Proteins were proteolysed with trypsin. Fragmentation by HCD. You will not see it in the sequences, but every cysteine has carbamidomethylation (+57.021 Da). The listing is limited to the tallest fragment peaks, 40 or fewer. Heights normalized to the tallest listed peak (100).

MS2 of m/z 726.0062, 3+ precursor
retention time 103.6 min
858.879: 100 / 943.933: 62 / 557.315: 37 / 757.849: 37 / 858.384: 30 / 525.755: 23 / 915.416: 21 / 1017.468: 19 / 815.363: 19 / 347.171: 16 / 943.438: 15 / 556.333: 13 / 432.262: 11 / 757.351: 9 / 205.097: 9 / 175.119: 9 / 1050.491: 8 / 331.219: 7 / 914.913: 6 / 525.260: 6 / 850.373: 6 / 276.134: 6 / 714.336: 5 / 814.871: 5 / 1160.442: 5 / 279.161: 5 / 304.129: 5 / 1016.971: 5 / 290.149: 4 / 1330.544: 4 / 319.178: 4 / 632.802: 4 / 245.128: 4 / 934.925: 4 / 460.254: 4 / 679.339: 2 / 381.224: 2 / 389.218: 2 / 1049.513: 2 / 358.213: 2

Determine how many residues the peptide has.
The peptide is 20 residues long.

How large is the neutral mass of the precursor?
Applying (m/z − 1.00728) × 3 yields 2174.997 Da.

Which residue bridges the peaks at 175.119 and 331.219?
The observed gap, 156.100, agrees with the residue mass of arginine (R), 156.101.

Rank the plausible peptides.
1. AAFGISDSYVDGSSFDPQ[Deamidated]RR (high)

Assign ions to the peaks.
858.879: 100 y_15 2+ / 943.933: 62 y_17 2+ / 557.315: 37 y_4 / 757.849: 37 y_13 2+ / 858.384: 30 ? / 525.755: 23 y_9 2+ / 915.416: 21 y_16 2+ / 1017.468: 19 y_18 2+ / 815.363: 19 y_14 2+ / 347.171: 16 b_4 / 943.438: 15 ? / 556.333: 13 ? / 432.262: 11 a_5 / 757.351: 9 ? / 205.097: 9 int(FG) / 175.119: 9 y_1 / 1050.491: 8 y_9 / 331.219: 7 y_2 / 914.913: 6 ? / 525.260: 6 ? / 850.373: 6 y_15-NH3 2+ / 276.134: 6 int(AFG) / 714.336: 5 y_12 2+ / 814.871: 5 ? / 1160.442: 5 ? / 279.161: 5 y_4 2+ / 304.129: 5 ? / 1016.971: 5 ? / 290.149: 4 b_3 / 1330.544: 4 ? / 319.178: 4 a_4 / 632.802: 4 y_11 2+ / 245.128: 4 ? / 934.925: 4 y_17-H2O 2+ / 460.254: 4 b_5 / 679.339: 2 ? / 381.224: 2 ? / 389.218: 2 int(AFGI) / 1049.513: 2 ? / 358.213: 2 ?